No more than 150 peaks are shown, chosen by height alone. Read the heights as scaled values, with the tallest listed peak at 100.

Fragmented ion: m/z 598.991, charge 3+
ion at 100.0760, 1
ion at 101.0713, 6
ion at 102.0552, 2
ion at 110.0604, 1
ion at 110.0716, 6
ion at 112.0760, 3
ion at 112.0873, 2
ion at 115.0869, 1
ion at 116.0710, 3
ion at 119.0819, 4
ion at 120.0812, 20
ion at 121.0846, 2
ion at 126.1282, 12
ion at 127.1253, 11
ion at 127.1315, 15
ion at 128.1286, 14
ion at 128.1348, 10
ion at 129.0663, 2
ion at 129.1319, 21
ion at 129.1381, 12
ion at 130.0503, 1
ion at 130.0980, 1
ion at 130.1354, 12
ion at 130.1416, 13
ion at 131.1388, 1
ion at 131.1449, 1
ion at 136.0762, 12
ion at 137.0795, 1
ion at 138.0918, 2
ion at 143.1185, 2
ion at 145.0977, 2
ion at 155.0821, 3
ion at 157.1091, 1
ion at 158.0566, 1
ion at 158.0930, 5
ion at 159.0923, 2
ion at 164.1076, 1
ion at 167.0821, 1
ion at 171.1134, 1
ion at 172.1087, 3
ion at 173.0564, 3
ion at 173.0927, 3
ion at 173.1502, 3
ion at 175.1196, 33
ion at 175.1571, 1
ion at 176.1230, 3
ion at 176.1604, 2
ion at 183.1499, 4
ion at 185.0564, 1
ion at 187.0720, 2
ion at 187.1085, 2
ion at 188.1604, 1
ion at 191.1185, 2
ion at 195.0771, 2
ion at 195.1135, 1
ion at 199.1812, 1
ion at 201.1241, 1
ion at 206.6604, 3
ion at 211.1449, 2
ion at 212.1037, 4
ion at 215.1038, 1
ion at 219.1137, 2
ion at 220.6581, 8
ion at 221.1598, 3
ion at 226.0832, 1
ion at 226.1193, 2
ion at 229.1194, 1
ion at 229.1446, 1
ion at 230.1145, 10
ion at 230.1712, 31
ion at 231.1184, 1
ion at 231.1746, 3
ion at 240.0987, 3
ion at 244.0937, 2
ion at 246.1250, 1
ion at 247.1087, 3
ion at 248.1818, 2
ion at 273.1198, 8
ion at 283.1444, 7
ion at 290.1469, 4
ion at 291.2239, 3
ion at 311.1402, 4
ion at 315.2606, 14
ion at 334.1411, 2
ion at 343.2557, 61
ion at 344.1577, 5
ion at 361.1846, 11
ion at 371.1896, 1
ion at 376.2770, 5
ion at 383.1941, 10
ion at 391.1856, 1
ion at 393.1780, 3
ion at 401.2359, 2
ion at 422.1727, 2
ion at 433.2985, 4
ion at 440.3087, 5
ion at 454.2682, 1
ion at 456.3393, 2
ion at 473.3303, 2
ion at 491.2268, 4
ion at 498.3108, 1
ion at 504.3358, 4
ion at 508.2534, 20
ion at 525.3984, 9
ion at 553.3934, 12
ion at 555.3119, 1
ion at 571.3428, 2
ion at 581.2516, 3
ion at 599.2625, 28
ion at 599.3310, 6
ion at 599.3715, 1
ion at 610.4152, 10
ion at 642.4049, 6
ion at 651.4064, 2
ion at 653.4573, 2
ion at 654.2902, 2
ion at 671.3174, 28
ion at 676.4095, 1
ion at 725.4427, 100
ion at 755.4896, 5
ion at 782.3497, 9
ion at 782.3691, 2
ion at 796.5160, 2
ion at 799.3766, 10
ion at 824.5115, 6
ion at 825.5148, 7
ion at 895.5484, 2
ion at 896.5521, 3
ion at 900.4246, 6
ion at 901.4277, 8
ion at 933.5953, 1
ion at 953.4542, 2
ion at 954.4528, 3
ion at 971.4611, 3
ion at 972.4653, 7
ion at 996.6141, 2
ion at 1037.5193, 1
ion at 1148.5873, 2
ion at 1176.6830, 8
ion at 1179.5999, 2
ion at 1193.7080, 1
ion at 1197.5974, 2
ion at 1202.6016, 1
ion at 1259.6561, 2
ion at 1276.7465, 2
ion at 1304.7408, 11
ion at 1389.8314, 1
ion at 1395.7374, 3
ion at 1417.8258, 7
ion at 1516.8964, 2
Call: (tmt)-LPIGDVATQYFADR
Confidence in the match: secure, 99%
Other candidates: none close
Chemical formula: C79[13C]4H128N19[15N]O24 | Backbone bonds with an ion: 13 of 13 | Protein match: T-complex protein 1 subunit eta (CCT7, Q99832) | Species: Homo sapiens | Observed mass: 1793.951 Da
Peaks accounted for: 725.4427 [b5+] | 343.2557 [b1+] | 175.1196 [y1+] | 230.1712 [whole tag] | 671.3174 [y5+] | 129.1319 [reporter ion] | 508.2534 [y4+] | 120.0812 [imm. F] | 127.1315 [reporter ion] | 315.2606 [a1+] | 128.1286 [reporter ion] | 130.1416 [reporter ion] | 129.1381 [reporter ion] | 136.0762 [imm. Y] | 126.1282 [reporter ion] | 130.1354 [reporter ion] | 553.3934 [b3+] | 127.1253 [reporter ion] | 361.1846 [y3+] | 383.1941 [internal-PIGD] | 610.4152 [b4+] | 230.1145 [internal-TQ] | 128.1348 [reporter ion] | 799.3766 [y6+] | 525.3984 [a3+] | 782.3497 [y6-NH3+] | 273.1198 [y2-NH3+] | 283.1444 [internal-YF-CO] | 824.5115 [b6+] | 101.0713 [imm. Q] | 900.4246 [y7+] | 158.0930 [y1-NH3+] | 344.1577 [y3-NH3+] | 440.3087 [b2+] | 183.1499 [internal-PI-CO] | 290.1469 [y2+] | 212.1037 [internal-TQ-H2O] | 311.1402 [internal-YF] | 491.2268 [y4-NH3+] | 176.1230 [y1+ 13C] | 155.0821 [internal-AT-H2O] | 173.0927 [internal-AT] | 231.1746 [whole tag 13C] | 971.4611 [y8+] | 393.1780 [internal-TQY] | 173.0564 [internal-GD] | 187.1085 [internal-DV-CO] | 211.1449 [internal-PI] | 112.0873 [imm. R-NH3] | 895.5484 [b7+] | 121.0846 [imm. F 13C] | 191.1185 [internal-FA-CO] | 219.1137 [internal-FA] | 654.2902 [y5-NH3+] | 187.0720 [internal-AD] | 334.1411 [internal-FAD] | 796.5160 [a6+] | 953.4542 [y8-H2O+] | 143.1185 [internal-IG-CO] | 145.0977 [internal-AT-CO] | 137.0795 [imm. Y 13C] | 171.1134 [internal-IG] | 231.1184 [internal-TQ 13C] | 131.1388 [reporter ion] | 391.1856 [y6-H2O++] | 131.1449 [reporter ion] | 157.1091 [y1-H2O+] | 215.1038 [internal-DV]

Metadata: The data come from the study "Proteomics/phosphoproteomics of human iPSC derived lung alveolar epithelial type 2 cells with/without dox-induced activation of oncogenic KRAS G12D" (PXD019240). Origin (species): Homo sapiens. Tryptic digestion, TMT 10-plex labelling of eight samples, pooling, basic reversed-phase HPLC into 12 fractions; each fraction analysed directly for proteome and after phosphopeptide enrichment; HCD on Q Exactive HF-X; MaxQuant/Andromeda peak lists. Recorded for this sample: strain: iPSC line with NKX2-1 GFP and SFTPC tdTomato reporters; material: iPSC-derived alveolar epithelial type 2 cells; genotype: doxycycline-inducible KRAS G12D in AAVS1; extract: whole proteome; tmt mix: doxycycline vs vehicle. The proteins had been digested by trypsin. Mass spectrometer: Q Exactive HF-X. Fragments with a clear isotope pattern were recalculated as singly charged ions.